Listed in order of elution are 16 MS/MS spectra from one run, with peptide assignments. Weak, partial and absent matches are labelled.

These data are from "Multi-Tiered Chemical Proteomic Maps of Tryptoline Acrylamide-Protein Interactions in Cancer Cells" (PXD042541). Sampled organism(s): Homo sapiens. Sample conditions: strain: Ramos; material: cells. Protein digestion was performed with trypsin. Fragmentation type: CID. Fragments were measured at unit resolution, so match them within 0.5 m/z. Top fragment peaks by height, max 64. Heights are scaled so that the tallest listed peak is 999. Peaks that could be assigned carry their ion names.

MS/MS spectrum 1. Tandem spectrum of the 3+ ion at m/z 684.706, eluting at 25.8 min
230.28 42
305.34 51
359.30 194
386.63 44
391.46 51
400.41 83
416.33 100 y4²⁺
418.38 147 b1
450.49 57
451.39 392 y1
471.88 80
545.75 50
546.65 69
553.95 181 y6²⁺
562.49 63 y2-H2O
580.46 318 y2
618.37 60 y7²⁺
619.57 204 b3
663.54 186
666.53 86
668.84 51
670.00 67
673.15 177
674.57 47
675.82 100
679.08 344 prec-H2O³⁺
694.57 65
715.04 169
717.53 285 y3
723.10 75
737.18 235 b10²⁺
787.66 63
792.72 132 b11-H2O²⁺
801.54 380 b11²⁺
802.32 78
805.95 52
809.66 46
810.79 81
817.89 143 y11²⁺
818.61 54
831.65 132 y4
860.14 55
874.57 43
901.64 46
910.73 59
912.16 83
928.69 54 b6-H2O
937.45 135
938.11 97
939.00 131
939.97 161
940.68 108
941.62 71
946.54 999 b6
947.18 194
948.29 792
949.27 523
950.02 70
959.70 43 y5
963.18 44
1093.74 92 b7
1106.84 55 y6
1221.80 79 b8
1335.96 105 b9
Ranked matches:
* (+304.21)-ISNPTEFQNHEK(+304.21), probability 99%
Cleavages seen: 9 of 11; From protein: Nucleolar and spindle-associated protein 1 (NUSAP1, Q9BXS6); Protein's organism: Homo sapiens; Neutral mass: 2051.096 Da

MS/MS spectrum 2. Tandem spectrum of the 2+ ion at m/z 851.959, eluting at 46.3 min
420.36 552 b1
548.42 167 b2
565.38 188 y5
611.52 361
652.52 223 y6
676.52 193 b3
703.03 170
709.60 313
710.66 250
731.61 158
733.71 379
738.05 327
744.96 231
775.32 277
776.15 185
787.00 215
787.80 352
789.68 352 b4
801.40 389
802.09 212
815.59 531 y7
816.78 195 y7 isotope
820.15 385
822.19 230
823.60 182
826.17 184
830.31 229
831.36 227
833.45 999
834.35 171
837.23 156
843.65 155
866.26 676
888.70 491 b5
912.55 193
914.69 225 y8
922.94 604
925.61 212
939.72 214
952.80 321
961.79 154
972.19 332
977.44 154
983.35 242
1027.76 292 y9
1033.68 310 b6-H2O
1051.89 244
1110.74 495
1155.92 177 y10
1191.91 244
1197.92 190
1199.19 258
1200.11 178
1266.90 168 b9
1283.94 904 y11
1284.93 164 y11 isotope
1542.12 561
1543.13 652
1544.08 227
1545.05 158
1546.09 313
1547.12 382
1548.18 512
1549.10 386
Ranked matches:
* (+304.21)-DQQLVYSAGVYR, probability 99%
Cleavages seen: 8 of 11; From protein: Anaphase-promoting complex subunit 2 (ANAPC2, Q9UJX6); Protein's organism: Homo sapiens; Neutral mass: 1701.903 Da

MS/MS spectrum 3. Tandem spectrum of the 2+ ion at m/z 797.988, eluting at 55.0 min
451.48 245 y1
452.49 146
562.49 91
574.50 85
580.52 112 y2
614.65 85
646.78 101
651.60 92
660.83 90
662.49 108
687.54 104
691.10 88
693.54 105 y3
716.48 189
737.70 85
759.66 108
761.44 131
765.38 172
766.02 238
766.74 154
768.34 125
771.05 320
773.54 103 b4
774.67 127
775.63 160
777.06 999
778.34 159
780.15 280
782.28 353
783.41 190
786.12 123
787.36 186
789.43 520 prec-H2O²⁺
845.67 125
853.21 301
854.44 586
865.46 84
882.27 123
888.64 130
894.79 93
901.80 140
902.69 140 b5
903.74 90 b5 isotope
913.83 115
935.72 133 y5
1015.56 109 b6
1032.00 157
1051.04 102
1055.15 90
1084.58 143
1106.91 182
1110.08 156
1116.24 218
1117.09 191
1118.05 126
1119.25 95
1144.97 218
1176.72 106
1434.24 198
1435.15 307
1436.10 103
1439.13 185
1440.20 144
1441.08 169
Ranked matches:
* (+304.21)-QQVLELEK(+304.21), probability 80%
* (+304.21)-NQLELELK(+304.21), probability 10%
Neutral mass: 1593.961 Da

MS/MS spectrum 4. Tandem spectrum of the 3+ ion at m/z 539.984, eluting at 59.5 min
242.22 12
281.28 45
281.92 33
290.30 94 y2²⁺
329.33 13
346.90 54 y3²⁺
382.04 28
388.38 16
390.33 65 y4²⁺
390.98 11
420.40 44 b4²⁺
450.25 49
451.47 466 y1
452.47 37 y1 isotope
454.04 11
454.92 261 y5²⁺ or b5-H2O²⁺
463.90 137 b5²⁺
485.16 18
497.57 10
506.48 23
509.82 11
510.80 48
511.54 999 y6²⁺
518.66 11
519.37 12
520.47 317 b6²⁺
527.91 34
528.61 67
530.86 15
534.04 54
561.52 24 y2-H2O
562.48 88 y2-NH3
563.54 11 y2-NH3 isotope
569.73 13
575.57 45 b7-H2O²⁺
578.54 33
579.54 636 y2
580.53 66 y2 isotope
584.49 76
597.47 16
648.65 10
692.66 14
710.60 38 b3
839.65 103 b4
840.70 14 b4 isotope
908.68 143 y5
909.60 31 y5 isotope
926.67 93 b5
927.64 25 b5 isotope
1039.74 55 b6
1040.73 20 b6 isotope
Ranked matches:
* (+304.21)-EYLESLQK(+304.21), probability 99%
Cleavages seen: 6 of 7; From protein: Cell division cycle-associated 7-like protein (CDCA7L, Q96GN5); Protein's organism: Homo sapiens; Neutral mass: 1616.930 Da

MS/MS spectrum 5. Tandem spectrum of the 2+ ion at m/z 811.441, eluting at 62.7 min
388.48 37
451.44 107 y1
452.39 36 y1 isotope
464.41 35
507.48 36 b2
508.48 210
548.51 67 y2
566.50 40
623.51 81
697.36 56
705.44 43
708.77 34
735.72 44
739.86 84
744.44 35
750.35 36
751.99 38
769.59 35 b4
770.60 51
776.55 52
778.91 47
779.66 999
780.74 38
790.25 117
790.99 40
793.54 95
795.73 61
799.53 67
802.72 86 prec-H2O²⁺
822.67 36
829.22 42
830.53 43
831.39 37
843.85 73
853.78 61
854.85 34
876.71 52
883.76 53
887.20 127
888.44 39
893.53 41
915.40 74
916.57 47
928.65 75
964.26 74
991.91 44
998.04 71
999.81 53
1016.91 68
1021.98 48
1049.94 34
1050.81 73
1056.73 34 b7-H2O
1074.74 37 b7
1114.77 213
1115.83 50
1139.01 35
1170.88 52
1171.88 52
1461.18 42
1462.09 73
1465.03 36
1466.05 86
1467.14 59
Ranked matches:
* (+304.21)-SDFDFSAPK(+304.21), probability 90%
Cleavages seen: 4 of 8; From protein: Intermembrane lipid transfer protein VPS13A (VPS13A, Q96RL7); Protein's organism: Homo sapiens; Neutral mass: 1620.867 Da

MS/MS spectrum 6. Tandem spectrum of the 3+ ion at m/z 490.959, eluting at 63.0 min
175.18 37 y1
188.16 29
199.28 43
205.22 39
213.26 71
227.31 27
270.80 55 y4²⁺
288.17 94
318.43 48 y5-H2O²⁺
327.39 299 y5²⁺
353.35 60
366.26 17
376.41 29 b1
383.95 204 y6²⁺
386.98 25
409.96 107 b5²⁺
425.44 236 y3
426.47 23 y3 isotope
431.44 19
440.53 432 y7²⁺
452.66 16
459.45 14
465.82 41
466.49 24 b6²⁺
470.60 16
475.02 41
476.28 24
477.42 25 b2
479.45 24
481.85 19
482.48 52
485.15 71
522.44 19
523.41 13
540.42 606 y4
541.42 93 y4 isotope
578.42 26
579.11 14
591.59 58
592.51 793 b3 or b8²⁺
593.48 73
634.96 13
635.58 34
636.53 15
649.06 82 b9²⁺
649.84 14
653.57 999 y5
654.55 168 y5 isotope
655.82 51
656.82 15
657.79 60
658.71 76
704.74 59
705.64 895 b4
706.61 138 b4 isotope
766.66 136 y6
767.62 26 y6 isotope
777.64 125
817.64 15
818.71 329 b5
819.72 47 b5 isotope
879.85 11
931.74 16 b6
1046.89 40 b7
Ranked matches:
* (+304.21)-ATDLILDHIR, probability 99%
Cleavages seen: 8 of 9; From protein: Peptidyl-tRNA hydrolase (PTRH1, Q86Y79); Protein's organism: Homo sapiens; Neutral mass: 1469.855 Da

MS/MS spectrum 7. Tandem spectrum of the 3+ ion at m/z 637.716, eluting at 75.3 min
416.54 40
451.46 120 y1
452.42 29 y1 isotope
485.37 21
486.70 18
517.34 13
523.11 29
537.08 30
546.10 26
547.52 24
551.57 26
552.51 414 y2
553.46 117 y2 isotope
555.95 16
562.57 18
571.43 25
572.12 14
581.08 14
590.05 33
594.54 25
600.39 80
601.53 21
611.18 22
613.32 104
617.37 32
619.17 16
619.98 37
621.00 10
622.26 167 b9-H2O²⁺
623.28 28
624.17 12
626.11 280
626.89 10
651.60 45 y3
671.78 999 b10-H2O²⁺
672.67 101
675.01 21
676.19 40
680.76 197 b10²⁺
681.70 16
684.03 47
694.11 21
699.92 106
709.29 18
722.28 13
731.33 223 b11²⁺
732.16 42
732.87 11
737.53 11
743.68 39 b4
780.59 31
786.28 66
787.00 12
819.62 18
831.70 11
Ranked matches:
* (+304.21)-LVPEEVTSTVTK(+304.21), probability 90%
Cleavages seen: 4 of 11; From protein: Centromere protein C (CENPC, Q03188); Protein's organism: Homo sapiens; Neutral mass: 1910.126 Da

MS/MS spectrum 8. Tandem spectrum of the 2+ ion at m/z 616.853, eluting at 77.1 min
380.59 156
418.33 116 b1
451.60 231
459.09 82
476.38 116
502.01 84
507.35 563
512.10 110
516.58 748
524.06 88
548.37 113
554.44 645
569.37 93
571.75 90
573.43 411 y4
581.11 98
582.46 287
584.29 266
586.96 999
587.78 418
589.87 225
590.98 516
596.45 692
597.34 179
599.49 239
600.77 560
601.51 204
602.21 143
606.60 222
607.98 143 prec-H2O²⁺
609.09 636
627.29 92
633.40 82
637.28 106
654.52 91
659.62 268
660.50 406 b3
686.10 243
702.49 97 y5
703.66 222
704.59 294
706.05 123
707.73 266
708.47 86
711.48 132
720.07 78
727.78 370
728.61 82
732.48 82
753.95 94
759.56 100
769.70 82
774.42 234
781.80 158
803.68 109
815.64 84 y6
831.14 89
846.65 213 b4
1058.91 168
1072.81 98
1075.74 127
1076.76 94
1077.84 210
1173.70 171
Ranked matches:
* (+304.21)-LLEWPDR, probability 90%
Cleavages seen: 4 of 6; From protein: Protein FAM193B (FAM193B, Q96PV7); Protein's organism: Homo sapiens; Neutral mass: 1231.691 Da

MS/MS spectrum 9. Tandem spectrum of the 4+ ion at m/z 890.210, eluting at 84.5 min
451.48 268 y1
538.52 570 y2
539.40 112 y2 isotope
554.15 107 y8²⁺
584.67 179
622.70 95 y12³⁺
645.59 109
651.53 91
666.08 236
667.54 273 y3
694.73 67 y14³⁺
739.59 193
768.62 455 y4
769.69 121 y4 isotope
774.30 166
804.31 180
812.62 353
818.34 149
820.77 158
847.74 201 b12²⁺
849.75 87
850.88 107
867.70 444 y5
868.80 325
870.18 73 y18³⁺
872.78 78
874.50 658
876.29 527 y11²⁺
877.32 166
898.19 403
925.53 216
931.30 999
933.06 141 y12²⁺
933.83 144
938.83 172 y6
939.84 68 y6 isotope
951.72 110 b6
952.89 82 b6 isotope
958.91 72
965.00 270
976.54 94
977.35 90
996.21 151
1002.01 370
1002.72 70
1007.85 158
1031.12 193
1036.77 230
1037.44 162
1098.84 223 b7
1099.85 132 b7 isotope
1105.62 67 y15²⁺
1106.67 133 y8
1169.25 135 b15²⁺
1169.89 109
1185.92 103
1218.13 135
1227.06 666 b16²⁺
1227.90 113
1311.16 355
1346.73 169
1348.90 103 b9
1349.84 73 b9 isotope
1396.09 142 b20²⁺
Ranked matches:
* (+304.21)-GEVTEMFSYEESNPK(+304.21)DPAAVTESK(+304.21), probability 99%
Cleavages seen: 14 of 23; From protein: Signal peptide peptidase (HM13, Q8TCT9); Protein's organism: Homo sapiens; Neutral mass: 3556.811 Da

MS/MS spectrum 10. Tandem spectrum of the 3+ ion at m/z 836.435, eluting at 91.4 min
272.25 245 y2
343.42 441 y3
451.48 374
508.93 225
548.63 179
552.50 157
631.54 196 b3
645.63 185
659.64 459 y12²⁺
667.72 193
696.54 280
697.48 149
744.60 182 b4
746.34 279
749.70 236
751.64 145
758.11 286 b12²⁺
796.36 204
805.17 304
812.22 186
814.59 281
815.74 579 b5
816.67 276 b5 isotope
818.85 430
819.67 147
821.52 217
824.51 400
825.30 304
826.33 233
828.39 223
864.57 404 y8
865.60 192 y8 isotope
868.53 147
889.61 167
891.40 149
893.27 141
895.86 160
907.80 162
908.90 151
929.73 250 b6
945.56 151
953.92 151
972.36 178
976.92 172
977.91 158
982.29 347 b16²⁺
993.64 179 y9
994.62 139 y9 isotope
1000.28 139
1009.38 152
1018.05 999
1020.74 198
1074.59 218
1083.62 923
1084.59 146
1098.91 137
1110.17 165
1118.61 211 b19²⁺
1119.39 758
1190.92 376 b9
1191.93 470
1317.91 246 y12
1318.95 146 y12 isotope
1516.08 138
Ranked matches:
* (+304.21)-NVLLANSSSPQVEGDFAMAPR, probability 99%
Cleavages seen: 10 of 20; From protein: Protein angel homolog 1 (ANGEL1, Q9UNK9); Protein's organism: Homo sapiens; Neutral mass: 2506.283 Da

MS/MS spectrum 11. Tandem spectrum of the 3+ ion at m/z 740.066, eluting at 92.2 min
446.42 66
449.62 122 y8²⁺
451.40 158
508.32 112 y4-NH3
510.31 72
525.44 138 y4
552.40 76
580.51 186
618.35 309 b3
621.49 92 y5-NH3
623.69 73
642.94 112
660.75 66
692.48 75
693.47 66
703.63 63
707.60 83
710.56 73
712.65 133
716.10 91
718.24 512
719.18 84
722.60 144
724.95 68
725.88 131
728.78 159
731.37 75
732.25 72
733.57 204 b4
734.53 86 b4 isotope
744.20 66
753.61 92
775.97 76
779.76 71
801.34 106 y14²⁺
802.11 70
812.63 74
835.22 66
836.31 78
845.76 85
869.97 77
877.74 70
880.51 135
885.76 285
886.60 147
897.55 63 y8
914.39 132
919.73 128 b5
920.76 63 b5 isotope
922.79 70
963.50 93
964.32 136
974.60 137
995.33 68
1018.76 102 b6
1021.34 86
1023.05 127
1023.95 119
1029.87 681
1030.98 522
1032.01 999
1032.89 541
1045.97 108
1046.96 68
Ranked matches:
* (+304.21)-ALEDWVSSETSALPRPR, probability 90%
Cleavages seen: 6 of 16; From protein: DDB1- and CUL4-associated factor 8 (DCAF8, Q5TAQ9); Protein's organism: Homo sapiens; Neutral mass: 2217.176 Da

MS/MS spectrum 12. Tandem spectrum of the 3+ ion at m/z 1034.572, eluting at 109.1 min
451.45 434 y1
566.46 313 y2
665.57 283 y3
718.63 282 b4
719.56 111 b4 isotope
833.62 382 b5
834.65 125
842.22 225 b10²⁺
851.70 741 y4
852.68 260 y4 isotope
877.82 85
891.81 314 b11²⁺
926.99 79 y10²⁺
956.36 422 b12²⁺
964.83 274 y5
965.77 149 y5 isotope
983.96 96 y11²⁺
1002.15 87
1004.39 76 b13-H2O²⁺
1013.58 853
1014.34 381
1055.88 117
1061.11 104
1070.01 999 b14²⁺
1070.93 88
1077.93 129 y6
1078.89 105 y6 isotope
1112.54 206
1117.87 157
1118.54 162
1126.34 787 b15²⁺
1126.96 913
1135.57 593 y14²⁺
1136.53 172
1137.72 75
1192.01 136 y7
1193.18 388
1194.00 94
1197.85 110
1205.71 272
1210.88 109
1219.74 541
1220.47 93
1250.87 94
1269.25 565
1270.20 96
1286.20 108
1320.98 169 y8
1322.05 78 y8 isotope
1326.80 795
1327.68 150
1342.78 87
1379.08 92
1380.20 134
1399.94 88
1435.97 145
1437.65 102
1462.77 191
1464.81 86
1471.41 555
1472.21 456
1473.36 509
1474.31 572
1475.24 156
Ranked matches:
* (+304.21)-NLADDSSENK(+304.21)VENLLWVDK(+304.21), probability 99%
Cleavages seen: 13 of 18; From protein: Replication factor C subunit 1 (RFC1, P35251); Protein's organism: Homo sapiens; Neutral mass: 3100.694 Da

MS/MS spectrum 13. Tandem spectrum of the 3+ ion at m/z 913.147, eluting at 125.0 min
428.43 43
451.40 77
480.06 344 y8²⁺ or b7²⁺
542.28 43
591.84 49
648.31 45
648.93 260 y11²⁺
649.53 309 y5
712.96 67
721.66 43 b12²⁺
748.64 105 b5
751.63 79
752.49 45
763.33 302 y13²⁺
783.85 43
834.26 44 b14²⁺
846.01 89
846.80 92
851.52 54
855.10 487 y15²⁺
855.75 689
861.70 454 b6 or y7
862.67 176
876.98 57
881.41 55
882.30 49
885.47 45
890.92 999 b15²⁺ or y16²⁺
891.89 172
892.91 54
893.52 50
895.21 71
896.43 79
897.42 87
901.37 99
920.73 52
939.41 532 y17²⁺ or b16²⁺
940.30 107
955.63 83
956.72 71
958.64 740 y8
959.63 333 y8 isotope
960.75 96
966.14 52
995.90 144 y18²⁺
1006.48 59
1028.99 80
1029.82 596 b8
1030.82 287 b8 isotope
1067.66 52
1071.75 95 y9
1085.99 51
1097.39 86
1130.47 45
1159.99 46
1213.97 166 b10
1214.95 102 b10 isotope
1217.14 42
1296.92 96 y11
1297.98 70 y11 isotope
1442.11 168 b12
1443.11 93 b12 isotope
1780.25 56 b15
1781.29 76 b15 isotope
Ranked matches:
* (+304.21)-AGSVELPAPSPMPQLPPDTLEMR, probability 90%
Cleavages seen: 7 of 22; From protein: Ribonuclease P protein subunit p25-like protein (RPP25L, Q8N5L8); Protein's organism: Homo sapiens; Neutral mass: 2736.419 Da

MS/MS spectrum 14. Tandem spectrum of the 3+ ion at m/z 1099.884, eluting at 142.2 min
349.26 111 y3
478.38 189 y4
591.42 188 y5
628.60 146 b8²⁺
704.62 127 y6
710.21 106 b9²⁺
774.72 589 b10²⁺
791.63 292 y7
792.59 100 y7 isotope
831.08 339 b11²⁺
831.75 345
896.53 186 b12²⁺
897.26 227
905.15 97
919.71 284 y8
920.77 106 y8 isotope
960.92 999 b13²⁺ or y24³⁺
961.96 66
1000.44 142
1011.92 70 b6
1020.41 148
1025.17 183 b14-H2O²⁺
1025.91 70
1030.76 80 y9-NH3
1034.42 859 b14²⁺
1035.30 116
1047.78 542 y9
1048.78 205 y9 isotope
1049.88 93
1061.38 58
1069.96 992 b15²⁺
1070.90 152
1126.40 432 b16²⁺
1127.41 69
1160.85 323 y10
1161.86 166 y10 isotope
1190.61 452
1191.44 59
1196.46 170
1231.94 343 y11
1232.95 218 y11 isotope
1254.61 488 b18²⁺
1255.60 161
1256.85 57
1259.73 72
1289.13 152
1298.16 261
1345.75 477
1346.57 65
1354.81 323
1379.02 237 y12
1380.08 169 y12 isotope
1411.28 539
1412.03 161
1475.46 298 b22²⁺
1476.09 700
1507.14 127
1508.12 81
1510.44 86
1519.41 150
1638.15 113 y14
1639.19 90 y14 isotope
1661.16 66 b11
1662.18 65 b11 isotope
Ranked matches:
* (+304.21)-NVHLQDEDYEIMQFAIQQSLLESSR, probability 99%
Cleavages seen: 16 of 24; From protein: Ankyrin repeat domain-containing protein 13A (ANKRD13A, Q8IZ07); Protein's organism: Homo sapiens; Neutral mass: 3296.630 Da

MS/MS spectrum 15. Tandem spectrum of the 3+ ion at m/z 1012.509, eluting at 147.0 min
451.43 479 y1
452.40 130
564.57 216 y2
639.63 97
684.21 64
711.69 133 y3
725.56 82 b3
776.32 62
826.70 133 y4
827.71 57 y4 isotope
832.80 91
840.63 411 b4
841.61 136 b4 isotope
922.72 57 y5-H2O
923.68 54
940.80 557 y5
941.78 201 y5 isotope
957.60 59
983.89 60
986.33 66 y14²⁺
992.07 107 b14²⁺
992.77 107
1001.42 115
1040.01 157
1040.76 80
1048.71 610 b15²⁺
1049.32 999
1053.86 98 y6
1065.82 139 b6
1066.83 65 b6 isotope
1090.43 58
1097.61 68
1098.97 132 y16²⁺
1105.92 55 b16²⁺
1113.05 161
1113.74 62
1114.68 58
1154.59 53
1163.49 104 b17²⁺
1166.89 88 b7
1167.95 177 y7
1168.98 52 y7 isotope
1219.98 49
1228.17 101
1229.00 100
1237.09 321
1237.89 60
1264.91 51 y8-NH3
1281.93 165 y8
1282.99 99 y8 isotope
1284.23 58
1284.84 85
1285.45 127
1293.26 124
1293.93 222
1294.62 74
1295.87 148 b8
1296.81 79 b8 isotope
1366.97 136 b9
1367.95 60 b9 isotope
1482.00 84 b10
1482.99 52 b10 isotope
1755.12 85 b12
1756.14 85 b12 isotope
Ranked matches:
* (+304.21)-FC(+57.02)LDPQTEADC(+57.02)INNINDFLK(+304.21), probability 99%
Cleavages seen: 15 of 19; From protein: Rho guanine nucleotide exchange factor 6 (ARHGEF6, Q15052); Protein's organism: Homo sapiens; Neutral mass: 3034.505 Da

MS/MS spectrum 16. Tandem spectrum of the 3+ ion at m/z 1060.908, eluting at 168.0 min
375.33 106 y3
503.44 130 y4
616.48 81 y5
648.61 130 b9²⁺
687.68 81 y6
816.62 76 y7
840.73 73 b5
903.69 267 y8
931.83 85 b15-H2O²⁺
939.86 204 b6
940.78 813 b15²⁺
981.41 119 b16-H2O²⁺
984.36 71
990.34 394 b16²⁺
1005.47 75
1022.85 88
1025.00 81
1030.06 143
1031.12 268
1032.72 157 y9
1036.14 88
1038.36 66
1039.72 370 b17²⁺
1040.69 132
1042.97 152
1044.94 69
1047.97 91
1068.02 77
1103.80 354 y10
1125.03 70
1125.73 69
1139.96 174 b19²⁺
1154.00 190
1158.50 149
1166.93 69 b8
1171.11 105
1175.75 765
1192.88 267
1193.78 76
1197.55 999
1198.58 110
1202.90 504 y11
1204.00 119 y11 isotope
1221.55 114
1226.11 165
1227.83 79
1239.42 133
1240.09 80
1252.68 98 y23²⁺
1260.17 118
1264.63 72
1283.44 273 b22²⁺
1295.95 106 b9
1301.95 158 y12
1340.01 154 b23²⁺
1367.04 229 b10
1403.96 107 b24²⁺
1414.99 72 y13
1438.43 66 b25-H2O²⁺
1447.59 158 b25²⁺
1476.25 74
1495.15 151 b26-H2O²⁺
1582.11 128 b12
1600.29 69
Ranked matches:
* (+304.21)-TTVAYVINEASQGQLVVAESEALQSLR, probability 99%
Cleavages seen: 19 of 26; From protein: Mitogen-activated protein kinase kinase kinase 5 (MAP3K5, Q99683); Protein's organism: Homo sapiens; Neutral mass: 3179.702 Da